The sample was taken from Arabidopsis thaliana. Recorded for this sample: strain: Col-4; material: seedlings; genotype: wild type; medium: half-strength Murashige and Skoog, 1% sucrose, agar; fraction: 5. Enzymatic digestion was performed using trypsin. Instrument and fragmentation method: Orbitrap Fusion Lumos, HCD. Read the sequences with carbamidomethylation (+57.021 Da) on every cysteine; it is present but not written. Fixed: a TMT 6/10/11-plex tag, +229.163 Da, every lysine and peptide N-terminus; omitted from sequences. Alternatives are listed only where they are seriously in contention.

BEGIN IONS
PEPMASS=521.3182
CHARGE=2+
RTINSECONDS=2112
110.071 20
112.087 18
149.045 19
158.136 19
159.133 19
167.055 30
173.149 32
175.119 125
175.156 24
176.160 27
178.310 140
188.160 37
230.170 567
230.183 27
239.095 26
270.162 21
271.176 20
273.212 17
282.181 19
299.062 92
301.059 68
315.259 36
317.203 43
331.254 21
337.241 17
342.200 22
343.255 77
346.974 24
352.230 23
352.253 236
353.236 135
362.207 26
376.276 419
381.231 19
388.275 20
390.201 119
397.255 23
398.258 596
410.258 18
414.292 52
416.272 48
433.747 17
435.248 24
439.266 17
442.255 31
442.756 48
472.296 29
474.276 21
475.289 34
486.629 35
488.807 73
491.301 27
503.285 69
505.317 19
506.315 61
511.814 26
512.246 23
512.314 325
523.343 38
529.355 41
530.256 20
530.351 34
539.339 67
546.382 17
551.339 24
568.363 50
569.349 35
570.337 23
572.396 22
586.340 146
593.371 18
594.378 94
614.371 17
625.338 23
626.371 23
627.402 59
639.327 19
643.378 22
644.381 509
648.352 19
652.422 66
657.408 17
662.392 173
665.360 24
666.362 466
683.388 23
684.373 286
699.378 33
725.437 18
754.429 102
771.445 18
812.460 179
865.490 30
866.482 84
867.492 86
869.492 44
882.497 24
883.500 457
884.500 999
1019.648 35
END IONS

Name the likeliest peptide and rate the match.
LENPALR
ID confidence: firm

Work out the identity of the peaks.
112.087: immonium R-NH3
175.119: y1
230.170: tag ion
271.176: y2-NH3
315.259: a1
343.255: b1
439.266: y4-NH3
472.296: b2
512.314: prec-H2O^2
570.337: y5
586.340: b3
666.362: b4-NH3
683.388: b4
699.378: y6
754.429: b5

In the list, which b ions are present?
b1, b2, b3, b4 and b5.